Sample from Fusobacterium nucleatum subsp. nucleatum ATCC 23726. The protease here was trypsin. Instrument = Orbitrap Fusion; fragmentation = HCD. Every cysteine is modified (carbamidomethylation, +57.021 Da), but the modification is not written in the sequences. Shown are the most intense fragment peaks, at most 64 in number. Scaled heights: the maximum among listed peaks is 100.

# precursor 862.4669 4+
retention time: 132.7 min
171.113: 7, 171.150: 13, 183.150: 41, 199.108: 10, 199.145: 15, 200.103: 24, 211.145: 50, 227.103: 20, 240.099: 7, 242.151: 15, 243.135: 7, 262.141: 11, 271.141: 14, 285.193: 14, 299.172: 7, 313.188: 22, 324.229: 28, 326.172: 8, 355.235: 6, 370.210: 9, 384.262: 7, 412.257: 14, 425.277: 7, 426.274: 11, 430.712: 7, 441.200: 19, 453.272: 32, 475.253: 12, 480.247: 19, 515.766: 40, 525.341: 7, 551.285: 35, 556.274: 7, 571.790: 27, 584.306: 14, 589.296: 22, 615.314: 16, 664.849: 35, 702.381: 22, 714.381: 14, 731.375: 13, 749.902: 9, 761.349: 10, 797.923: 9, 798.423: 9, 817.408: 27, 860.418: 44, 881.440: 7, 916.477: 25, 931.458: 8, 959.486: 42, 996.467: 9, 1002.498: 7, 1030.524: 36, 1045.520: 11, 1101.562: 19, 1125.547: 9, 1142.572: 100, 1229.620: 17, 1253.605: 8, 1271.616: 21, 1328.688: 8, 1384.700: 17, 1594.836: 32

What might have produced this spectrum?
VVEQQFEVAAQVVAAGLIPIIEPEVDINNVDK (prob. 0.99)

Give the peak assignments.
171.11 -> int VA | 171.15 -> a2+ | 183.15 -> int IP-CO | 199.11 -> int EP-CO | 199.15 -> b2+ | 200.10 -> int AQ | 211.15 -> int IP | 227.10 -> int EP | 242.15 -> int VAA | 243.14 -> int IE | 262.14 -> y2+ | 271.14 -> int AAQ | 299.17 -> int AQV | 313.19 -> int AAGL | 324.23 -> int LIP | 326.17 -> int PEV | 355.24 -> int AGLI | 370.21 -> int VAAQ | 441.20 -> int PEVD | 453.27 -> int PIIE | 475.25 -> y4+ | 571.79 -> y10++ | 584.31 -> b5+ | 589.30 -> y5+ | 702.38 -> y6+ | 731.38 -> b6+ | 797.92 -> y14++ | 798.42 -> y14++ isotope | 817.41 -> y7+ | 860.42 -> b7+ | 916.48 -> y8+ | 959.49 -> b8+ | 1030.52 -> b9+ | 1045.52 -> y9+ | 1101.56 -> b10+ | 1125.55 -> y10-NH3+ | 1142.57 -> y10+ | 1229.62 -> b11+ | 1253.61 -> y11-H2O+ | 1271.62 -> y11+ | 1328.69 -> b12+ | 1384.70 -> y12+ | 1594.84 -> y14+

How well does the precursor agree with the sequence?
Calc. m/z 862.4659, error +1.2 ppm.

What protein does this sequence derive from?
Fructose-bisphosphate aldolase class 1 (fda, Q8RGH3), residues 155 to 186.